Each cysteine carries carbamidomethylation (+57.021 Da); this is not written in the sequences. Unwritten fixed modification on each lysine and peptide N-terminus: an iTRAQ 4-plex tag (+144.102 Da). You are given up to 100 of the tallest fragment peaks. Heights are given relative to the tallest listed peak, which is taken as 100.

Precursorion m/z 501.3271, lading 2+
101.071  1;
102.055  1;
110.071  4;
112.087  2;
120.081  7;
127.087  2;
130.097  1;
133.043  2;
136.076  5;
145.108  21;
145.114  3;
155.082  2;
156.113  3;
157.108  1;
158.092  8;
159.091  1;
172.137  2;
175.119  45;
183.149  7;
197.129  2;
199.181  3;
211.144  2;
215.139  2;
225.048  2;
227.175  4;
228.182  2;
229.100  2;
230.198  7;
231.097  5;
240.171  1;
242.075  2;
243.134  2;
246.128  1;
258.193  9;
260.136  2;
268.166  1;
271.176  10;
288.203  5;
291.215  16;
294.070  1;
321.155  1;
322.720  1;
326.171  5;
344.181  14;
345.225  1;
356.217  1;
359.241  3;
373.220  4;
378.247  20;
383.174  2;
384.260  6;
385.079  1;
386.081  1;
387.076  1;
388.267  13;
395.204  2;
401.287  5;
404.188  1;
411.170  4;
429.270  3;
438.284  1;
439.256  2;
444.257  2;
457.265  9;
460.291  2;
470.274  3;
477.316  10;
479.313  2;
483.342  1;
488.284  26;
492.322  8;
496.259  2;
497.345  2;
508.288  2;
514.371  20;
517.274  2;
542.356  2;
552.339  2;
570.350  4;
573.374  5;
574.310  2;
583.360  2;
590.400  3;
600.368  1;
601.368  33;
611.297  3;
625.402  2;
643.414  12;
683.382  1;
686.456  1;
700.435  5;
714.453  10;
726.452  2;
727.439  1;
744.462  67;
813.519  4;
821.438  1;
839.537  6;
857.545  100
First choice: LTELILR, 60%; alternatively LTELLLR, 25%; alternatively ITELIIR, 10%
I/L variants: identical fragment masses.
Precursor neutral mass: 1000.640 Da
Fragment ions, assuming the first: 102.055 is imm(E); 112.087 is imm(R-NH3); 145.108 is cleaved tag; 157.108 is y1-H2O; 158.092 is y1-NH3; 175.119 is y1; 199.181 is int. LI-CO; 215.139 is int. EL-CO; 227.175 is int. LI; 230.198 is a1; 231.097 is int. TE; 243.134 is int. EL; 258.193 is b1; 271.176 is y2-NH3; 288.203 is y2; 326.171 is int. TEL-H2O; 344.181 is int. TEL; 356.217 is int. ELI; 359.241 is b2; 384.260 is y3-NH3; 401.287 is y3; 457.265 is int. TELI; 460.291 is a3; 470.274 is b3-H2O; 488.284 is b3; 492.322 is precursor-H2O++; 497.345 is y4-NH3; 514.371 is y4; 573.374 is a4; 583.360 is b4-H2O; 601.368 is b4; 625.402 is y5-H2O; 643.414 is y5; 686.456 is a5; 714.453 is b5; 726.452 is y6-H2O; 727.439 is y6-NH3; 744.462 is y6

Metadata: Taxonomy: Mus musculus. Cmtm4 knockout mice made by CRISPR-Cas9 show male infertility. Sperm proteins from pooled knockout and wild-type mice were compared by iTRAQ-labelled quantitative proteomics. Sample conditions: material: sperm; itraq mix: Cmtm4 knockout and wild type. The enzyme used for digestion was trypsin. Acquired on Q Exactive.